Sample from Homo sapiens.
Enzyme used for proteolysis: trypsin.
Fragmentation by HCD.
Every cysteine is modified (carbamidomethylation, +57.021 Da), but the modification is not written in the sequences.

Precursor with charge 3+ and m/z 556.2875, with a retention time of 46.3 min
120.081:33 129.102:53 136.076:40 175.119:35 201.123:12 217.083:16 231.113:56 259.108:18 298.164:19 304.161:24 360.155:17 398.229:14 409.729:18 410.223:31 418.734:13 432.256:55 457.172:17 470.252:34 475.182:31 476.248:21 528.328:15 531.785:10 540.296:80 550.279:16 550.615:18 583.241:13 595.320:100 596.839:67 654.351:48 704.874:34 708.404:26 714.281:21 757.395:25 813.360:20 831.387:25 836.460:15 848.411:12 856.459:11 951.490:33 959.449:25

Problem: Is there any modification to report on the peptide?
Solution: Yes. To be listed: cyclisation to pyroglutamate on the N-terminus.

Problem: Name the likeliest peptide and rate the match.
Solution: [-17.0265]-QFTDLKDQLYKER
Confidence: 99%

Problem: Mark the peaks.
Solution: y1 at 175.119, y2 at 304.161, y3 at 432.256, y4 at 595.320, y4(2+) at 298.164, y5 at 708.404, y6 at 836.460, y6(2+) at 418.734, y7 at 951.490, y7(2+) at 476.248, y8(2+) at 540.296, y9(2+) at 596.839, y10(2+) at 654.351, y11(2+) at 704.874, y11(3+) at 470.252, b2 at 259.108, b3 at 360.155, b4 at 475.182, b7 at 831.387, b8 at 959.449, y6-H2O(2+) at 409.729, y6-NH3(2+) at 410.223, y8-NH3(2+) at 531.785, b4-H2O at 457.172, a2 at 231.113, parent-H2O(3+) at 550.279, parent-NH3(3+) at 550.615, internal-TD at 217.083, immonium F at 120.081, immonium Y at 136.076